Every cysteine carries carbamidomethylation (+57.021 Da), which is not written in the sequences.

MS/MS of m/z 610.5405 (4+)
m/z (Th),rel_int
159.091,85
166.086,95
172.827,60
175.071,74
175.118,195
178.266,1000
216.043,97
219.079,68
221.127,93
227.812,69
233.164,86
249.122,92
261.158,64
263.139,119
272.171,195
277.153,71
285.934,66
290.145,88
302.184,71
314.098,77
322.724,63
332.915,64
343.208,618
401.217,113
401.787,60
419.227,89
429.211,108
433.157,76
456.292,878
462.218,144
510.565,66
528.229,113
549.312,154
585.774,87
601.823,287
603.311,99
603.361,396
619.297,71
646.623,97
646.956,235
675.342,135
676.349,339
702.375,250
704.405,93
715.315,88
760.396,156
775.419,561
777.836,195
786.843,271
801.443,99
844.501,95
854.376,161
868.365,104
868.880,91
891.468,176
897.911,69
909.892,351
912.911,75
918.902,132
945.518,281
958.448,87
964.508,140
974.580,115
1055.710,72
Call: DSETLKPDHFEESGYTFIAPR
Estimated confidence: 0.90
Alternatives: none
PTMs: none
Chemical formula: C109H159N27O37
Matched intensity: 36%
Cleavages seen: 9 of 20
Source protein: Calcium voltage-gated channel auxiliary subunit alpha2delta 1 (CACNA2D1, A0A096NS34)
Location: 615-635
Precursor neutral mass: 2438.133 Da
Order not shown by the fragments: D1-T4, L5-F10, E11-G14
Interpreted peaks: 175.07 = a2; 175.12 = y1; 272.17 = y2; 302.18 = y5++; 314.10 = b3-H2O; 343.21 = y3; 433.16 = b4; 456.29 = y4; 528.23 = b5-H2O; 585.77 = b10++; 603.36 = y5; 704.41 = y6; 777.84 = b14-H2O++; 786.84 = b14++; 909.89 = b16-H2O++; 918.90 = b16++

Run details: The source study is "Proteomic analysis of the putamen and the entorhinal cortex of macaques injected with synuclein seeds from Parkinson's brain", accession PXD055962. Baboons were injected in the striatum with small or large alpha-synuclein proteopathic seeds purified from Parkinson's disease brains to study prion-like spreading in primates. Proteomics of the putamen (local) and entorhinal cortex (distant) was performed to assess temporal and spatial responses to seed injection. Putamen and entorhinal cortex patches lysed in RIPA; 5 µg protein short SDS-PAGE, in-gel trypsin digestion, peptide extraction; label-free LC-MS/MS on Orbitrap Fusion Lumos. Recorded for this sample: organism: Papio (baboon). The protease used was trypsin. Peptides were fragmented with HCD and the spectra were recorded on Orbitrap Fusion Lumos.